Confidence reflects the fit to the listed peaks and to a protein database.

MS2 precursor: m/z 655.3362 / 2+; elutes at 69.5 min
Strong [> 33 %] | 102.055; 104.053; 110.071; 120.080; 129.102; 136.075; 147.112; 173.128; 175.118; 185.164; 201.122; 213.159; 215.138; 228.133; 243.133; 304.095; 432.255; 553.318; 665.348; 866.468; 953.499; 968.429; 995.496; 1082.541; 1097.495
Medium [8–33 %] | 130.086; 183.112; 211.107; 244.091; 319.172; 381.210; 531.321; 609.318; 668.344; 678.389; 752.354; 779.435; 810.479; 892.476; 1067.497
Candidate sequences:
* LNESSTFVLGSR (good, 90%)
Modifications: none; Formula: C56H92N16O20; Bonds covered: 9 of 11; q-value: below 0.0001; Protein: Deoxynucleotidyltransferase terminal-interacting protein 1 (DNTTIP1, A0A671V3W7); Neutral mass: 1308.658 Da
Ions assigned:
- 102.055: imm(E)
- 120.080: imm(F)
- 175.118: y1
- 211.107: b2-NH3
- 228.133: b2
- 319.172: y3
- 432.255: y4
- 531.321: y5
- 678.389: y6
- 779.435: y7
- 866.468: y8
- 953.499: y9
- 1082.541: y10

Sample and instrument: Source species: Sparus aurata. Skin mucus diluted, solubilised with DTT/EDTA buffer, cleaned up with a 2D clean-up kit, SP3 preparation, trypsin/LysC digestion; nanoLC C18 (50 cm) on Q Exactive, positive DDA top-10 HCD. Recorded for this sample: material: skin mucus; treatment: hypoxia. Proteins were cut into peptides with trypsin. MS used: Q Exactive.